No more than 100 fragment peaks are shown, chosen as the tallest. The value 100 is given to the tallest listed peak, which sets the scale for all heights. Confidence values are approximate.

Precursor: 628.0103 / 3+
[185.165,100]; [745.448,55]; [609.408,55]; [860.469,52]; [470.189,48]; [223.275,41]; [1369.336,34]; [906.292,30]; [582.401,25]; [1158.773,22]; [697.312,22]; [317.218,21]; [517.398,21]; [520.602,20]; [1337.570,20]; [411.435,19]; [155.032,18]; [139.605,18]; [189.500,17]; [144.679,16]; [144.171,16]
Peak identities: 317.218 y3, 745.448 y7, 860.469 y8, 185.165 a2, 470.189 int. PADAD
Possible sequences:
1. VLPADADINIDSIVEGLK, probability 60%
Neutral mass: 1881.009 Da

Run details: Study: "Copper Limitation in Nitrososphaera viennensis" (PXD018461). The biological material was derived from Nitrososphaera viennensis EN76. Experimental condition: strain: EN76; material: cells; treatment: copper limitation (TETA chelator); time: 13 days; extract: TRIzol protein extract. The protease used was trypsin. Instrument of acquisition: Q Exactive Plus. Processing: isotope clusters collapsed and converted to charge 1; other peaks left as measured.